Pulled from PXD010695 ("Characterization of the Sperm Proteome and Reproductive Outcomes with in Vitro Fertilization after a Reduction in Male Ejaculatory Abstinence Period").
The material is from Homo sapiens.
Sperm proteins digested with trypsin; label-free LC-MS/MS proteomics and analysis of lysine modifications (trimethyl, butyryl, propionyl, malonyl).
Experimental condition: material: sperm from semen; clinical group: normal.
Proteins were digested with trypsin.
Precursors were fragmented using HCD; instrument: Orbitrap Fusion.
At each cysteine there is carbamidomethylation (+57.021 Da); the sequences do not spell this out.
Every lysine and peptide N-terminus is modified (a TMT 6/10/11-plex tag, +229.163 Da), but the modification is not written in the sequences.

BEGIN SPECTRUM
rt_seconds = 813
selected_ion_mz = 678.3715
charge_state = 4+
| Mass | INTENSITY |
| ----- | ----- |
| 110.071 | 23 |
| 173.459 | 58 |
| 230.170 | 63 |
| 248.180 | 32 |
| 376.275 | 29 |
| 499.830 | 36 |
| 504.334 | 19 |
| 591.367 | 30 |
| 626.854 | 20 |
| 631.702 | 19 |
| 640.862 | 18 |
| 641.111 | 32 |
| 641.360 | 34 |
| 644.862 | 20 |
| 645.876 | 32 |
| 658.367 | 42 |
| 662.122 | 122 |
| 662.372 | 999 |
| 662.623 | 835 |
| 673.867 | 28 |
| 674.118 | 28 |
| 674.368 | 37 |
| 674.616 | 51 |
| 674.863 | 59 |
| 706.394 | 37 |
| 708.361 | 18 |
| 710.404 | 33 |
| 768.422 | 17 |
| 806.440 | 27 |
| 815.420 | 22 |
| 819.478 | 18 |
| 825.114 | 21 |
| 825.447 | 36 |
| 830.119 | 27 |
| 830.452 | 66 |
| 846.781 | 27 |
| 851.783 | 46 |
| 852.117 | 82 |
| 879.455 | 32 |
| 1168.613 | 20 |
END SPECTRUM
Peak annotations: [(376.275, "y1"), (504.334, "y2"), (499.830, "y4(2+)"), (645.876, "y6(2+)"), (710.404, "y7(2+)"), (662.372, "prec-CH4SO(4+)"), (673.867, "prec-H2O(4+)"), (674.118, "prec-NH3(4+)"), (110.071, "Imm-H"), (230.170, "intact tag"), (662.623, "prec-CH4SO(4+) M+1"), (674.368, "prec-NH3(4+) M+1"), (674.616, "prec-NH3(4+) M+2"), (674.863, "prec-NH3(4+) M+3")]
Plausible peptides:
1. NQM[Oxidation]AEKDEYEHKQK: very likely
Modifications: oxidation on M3; Calculated monoisotopic mass: 2709.4567 Da; Bonds covered: 5 of 13; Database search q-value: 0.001; Taxon: Homo sapiens; Measured neutral mass: 2709.457 Da; Residues whose order the peaks leave open: N1-D7, Y9-E10, H11-K12